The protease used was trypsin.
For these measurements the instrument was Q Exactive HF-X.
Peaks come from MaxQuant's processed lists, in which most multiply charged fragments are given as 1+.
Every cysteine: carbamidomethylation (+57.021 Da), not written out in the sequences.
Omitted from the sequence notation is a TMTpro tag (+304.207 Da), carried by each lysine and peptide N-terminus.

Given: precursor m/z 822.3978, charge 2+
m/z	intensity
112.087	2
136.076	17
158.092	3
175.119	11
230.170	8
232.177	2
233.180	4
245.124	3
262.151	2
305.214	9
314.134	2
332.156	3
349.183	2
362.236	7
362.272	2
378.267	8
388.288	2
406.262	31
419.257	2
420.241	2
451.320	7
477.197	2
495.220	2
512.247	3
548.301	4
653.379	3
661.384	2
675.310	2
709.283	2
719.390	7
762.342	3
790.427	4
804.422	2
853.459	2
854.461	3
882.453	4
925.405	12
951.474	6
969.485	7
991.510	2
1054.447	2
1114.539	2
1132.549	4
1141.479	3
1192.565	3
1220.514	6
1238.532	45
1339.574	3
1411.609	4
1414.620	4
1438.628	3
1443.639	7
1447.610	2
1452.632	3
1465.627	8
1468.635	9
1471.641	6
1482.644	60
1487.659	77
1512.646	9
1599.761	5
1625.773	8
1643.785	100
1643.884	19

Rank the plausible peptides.
TPSEYSYYSSR (99%)

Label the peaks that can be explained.
- y1, 175.119
- y2, 262.151
- y3, 349.183
- y4, 512.247
- y5, 675.310
- y6, 762.342
- y7, 925.405
- y8, 1054.447
- y9, 1141.479
- y10, 1238.532
- b1, 406.262
- b4, 719.390
- b5, 882.453
- b6, 969.485
- b7, 1132.549
- y1-NH3, 158.092
- y2-NH3, 245.124
- y3-NH3, 332.156
- y4-NH3, 495.220
- y10-H2O, 1220.514
- b6-H2O, 951.474
- b7-H2O, 1114.539
- a1, 378.267
- a5, 854.461
- p, 1643.785
- internal-PSE, 314.134
- internal-PSEY, 477.197
- Imm-R-NH3, 112.087
- Imm-Y, 136.076
- cleaved tag, 305.214

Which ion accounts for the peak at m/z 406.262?
m/z 406.262 is b1: the first residue (T), charge 1+.

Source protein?
Leucine-rich repeat flightless-interacting protein 2 (LRRFIP2, A0A9F5ICL1), residues 210 to 220.

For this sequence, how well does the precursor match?
m/z calculated: 822.3973. Resulting error: +0.7 ppm.

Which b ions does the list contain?
b1, b4, b5, b6 and b7.